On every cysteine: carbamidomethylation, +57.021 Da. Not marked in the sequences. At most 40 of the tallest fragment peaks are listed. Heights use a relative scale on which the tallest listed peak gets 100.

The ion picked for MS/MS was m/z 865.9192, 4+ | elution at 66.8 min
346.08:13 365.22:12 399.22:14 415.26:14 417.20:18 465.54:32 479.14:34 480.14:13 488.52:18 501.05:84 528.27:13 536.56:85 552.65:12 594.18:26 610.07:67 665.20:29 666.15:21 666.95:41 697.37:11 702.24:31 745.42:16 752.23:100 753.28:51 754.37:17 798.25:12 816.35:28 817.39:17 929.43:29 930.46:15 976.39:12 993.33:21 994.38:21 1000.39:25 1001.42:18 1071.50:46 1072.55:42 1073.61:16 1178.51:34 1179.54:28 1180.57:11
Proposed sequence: VGSAEETAALAAFLASEEASYITGQQISADGGSMK
Match probability: 0.90
Modified residues: none; Monoisotopic mass: 3459.6352 Da; Precursor error: +3.6 ppm; Matched intensity: 49%; Protein match: NADPH-dependent reductase BacG (bacG, P39644); Protein positions: 223-257; Taxon: Bacillus subtilis
Matched peaks: 365.22 y3 | 479.14 y5 | 480.14 y5 iso1 | 594.18 y6 | 665.20 y7 | 745.42 b16²⁺ or b8 | 752.23 y8 | 753.28 y8 iso1 | 798.25 b9-H2O | 816.35 b9 | 817.39 b9 iso1 | 929.43 b10 | 930.46 b10 iso1 | 976.39 y10-NH3 | 993.33 y10 | 1000.39 b11 | 1001.42 b11 iso1 | 1071.50 b12 | 1178.51 y12 | 1179.54 y12 iso1

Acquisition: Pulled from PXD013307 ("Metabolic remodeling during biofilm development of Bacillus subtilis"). Species of origin: Bacillus subtilis subsp. subtilis NCIB 3610 = ATCC 6051 = DSM 10. Recorded for this sample: strain: NCIB 3610; material: pellicle biofilm cells; time: 32 h. Proteins were proteolysed with trypsin. Fragmentation used: HCD. Fragments were measured at unit resolution, so match them within 0.5 m/z.